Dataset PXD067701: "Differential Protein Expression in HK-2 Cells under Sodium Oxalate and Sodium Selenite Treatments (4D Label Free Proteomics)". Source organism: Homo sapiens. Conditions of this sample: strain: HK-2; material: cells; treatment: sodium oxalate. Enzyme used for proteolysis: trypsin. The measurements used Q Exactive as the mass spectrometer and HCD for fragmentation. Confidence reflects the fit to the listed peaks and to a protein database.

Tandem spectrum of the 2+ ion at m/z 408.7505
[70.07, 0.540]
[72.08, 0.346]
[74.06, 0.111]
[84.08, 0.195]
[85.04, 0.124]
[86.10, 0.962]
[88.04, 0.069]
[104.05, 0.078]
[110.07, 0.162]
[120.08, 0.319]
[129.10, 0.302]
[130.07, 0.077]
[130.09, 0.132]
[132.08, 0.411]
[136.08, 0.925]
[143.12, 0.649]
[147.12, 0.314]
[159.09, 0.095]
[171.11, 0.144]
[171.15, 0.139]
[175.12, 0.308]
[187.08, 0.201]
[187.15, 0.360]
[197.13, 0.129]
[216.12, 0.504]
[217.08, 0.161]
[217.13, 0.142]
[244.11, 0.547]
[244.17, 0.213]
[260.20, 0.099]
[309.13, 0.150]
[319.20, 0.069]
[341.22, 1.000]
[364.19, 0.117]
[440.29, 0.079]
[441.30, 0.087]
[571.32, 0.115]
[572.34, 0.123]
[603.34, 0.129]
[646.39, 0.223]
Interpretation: unknown
Neutral mass: 815.486 Da